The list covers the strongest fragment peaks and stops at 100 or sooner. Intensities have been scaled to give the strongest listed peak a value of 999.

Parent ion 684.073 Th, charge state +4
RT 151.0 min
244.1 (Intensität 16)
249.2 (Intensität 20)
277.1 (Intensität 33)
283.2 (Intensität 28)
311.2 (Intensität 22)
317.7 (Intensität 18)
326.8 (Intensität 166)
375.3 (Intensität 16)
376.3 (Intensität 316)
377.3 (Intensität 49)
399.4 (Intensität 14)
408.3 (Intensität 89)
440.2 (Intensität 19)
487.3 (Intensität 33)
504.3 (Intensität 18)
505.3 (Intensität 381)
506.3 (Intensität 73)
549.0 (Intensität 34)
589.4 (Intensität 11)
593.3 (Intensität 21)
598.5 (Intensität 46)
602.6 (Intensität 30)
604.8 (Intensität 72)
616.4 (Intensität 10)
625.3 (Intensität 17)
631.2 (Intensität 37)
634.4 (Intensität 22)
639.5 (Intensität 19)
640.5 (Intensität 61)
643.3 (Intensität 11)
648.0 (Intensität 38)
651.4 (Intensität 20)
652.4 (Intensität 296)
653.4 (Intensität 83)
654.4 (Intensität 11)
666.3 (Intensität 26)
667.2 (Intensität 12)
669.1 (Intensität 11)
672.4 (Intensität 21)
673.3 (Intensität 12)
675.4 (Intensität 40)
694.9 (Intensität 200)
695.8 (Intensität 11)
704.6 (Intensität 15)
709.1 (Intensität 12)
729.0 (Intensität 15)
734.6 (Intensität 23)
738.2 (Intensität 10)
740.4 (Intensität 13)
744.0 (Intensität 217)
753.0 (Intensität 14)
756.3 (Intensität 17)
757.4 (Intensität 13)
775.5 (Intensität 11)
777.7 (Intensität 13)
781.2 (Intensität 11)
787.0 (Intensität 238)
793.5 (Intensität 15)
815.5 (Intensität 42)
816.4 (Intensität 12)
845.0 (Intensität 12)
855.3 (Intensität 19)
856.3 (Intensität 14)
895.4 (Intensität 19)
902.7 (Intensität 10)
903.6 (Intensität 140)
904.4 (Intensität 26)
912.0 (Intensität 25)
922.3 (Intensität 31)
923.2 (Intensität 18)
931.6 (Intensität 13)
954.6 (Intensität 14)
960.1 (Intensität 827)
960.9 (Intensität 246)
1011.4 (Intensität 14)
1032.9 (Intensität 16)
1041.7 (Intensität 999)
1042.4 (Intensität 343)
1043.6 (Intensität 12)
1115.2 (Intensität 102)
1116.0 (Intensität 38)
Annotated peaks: 376.3 is y(1), 505.3 is y(2), 652.4 is y(3), 326.8 is y(3)^2, 815.5 is y(4), 408.3 is y(4)^2, 604.8 is y(12)^3, 922.3 is b(7), 903.6 is b(14)^2, 960.1 is b(15)^2, 1041.7 is b(16)^2, 694.9 is b(16)^3, 1115.2 is b(17)^2, 787.0 is b(18)^3, 487.3 is y(2)-18, 744.0 is b(12)-18^2 or b(17)^3, 377.3 is y(1)+i, 506.3 is y(2)+i, 653.4 is y(3)+i, 816.4 is y(4)+i, 923.2 is b(7)+i
Candidates, best first:
1. DYYHDLDPEEARDWLYFEK[+229.1629] [firm]
Mods: a TMT 6/10/11-plex tag on K19; Chemical formula: C124[13C]4H174N27[15N]O39; Backbone bonds with an ion: 6 of 18; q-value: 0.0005; Neutral mass: 2732.263 Da

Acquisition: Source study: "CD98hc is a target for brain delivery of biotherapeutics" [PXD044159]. The sample material stems from Homo sapiens. Protein digestion was performed with trypsin. Acquisition: CID on Orbitrap Fusion. Fragment m/z values are accurate only to about 0.5.